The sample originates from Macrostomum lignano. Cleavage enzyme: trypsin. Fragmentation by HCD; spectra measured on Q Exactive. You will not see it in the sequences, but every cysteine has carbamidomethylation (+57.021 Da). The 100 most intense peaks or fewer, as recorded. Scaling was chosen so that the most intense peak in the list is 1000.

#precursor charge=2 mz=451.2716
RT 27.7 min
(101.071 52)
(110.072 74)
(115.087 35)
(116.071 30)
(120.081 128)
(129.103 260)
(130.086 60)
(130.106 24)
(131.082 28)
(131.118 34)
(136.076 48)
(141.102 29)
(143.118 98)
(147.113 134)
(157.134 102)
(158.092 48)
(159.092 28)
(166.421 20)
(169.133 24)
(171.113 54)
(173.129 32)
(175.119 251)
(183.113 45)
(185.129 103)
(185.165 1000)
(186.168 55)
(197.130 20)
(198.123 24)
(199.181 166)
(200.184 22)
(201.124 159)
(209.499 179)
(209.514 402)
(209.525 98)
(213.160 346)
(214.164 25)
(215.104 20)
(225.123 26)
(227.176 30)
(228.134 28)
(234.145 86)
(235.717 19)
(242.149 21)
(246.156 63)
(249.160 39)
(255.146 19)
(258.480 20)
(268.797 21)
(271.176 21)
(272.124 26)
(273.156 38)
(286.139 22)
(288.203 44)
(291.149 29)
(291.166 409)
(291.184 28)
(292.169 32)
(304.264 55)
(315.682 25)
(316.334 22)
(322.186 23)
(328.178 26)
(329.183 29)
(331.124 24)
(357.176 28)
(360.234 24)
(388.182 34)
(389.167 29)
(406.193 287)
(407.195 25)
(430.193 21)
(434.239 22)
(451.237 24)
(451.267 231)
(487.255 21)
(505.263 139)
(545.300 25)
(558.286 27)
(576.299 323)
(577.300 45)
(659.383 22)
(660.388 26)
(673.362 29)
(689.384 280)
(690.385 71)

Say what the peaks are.
147.11 = y1+ | 234.15 = y2+ | 291.17 = y3+ | 406.19 = y4+ | 505.26 = y5+ | 576.30 = y6+ | 689.38 = y7+ | 213.16 = b2+ | 129.10 = y1-H2O+ | 130.09 = y1-NH3+ | 273.16 = y3-H2O+ | 388.18 = y4-H2O+ | 389.17 = y4-NH3+ | 487.26 = y5-H2O+ | 558.29 = y6-H2O+ | 185.17 = a2+ | 143.12 = internal AV-CO | 157.13 = internal IA-CO | 171.11 = internal AV | 185.13 = internal IA | 199.18 = internal LI-CO | 215.10 = internal VD | 227.18 = internal LI | 272.12 = internal VDG | 286.14 = internal AVD | 130.11 = y1-H2O+ isotope | 186.17 = a2+ isotope | 200.18 = internal LI-CO isotope | 214.16 = b2+ isotope | 292.17 = y3+ isotope | 407.20 = y4+ isotope | 577.30 = y6+ isotope | 690.39 = y7+ isotope

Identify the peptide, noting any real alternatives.
VLIAVDGSK (0.99)

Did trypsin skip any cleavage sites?
None.

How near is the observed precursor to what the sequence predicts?
A theoretical m/z of 451.2713 puts the error at +0.7 ppm.

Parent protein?
Usp domain-containing protein (A0A1I8F7I3), residues 44 to 52; it is shared, with other genes numbering 3.